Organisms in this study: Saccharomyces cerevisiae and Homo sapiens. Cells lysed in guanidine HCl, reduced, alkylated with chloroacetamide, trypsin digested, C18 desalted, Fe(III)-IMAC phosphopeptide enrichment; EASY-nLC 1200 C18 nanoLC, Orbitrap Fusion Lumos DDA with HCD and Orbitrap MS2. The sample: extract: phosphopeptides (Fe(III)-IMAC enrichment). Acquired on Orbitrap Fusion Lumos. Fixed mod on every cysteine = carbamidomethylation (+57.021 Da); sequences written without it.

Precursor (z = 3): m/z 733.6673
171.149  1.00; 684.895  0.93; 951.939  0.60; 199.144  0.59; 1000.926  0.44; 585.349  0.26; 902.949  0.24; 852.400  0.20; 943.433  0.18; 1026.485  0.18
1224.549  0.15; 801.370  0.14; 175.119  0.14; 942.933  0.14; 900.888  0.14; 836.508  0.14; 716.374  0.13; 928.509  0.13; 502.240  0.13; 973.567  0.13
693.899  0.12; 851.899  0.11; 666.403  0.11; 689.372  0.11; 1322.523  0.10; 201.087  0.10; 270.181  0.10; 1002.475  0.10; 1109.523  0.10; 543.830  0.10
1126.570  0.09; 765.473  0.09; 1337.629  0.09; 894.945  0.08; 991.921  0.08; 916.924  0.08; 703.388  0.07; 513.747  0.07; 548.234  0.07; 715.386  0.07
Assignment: unassigned